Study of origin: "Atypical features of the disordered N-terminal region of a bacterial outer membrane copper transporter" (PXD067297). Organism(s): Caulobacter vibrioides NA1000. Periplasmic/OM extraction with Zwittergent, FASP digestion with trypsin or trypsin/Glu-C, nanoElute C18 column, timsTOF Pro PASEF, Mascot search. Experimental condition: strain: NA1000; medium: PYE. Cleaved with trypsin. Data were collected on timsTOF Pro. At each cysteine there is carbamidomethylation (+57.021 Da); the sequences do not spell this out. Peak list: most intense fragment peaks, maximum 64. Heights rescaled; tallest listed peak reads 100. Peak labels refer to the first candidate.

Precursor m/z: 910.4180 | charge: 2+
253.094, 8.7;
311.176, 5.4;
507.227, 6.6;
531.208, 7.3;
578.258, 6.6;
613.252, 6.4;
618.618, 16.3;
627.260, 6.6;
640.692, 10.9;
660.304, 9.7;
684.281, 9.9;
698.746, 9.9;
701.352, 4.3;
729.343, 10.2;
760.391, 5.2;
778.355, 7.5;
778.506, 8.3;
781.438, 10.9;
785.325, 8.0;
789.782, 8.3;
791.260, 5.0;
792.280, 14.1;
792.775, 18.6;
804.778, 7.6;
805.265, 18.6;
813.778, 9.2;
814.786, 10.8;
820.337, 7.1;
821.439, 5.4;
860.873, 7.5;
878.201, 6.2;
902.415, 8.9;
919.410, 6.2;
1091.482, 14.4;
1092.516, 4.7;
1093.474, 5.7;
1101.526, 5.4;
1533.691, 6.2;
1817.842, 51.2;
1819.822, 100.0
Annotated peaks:
y6+ 660.304
y7+ 820.337
y8+ 919.410
y10+ 1091.482
y14+ 1533.691
b5+ 531.208
b7+ 729.343
b6-NH3+ 613.252
p+ 1819.822
First choice: QGTEDVVATVCANDNAR
Confidence: high
PTMs: only the fixed ones
Formula: C71H118N24O30S
Calculated mass: 1818.8166 Da
Explained intensity: 35%
Bonds covered: 6 of 16
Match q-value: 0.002
Protein: DUF2336 domain-containing protein (CCNA_02408, A0A0H3CC06)
Location: 141-157
Protein's organism: Caulobacter vibrioides
Precursor neutral mass: 1818.821 Da
Peptide ends: one end was not made by the enzyme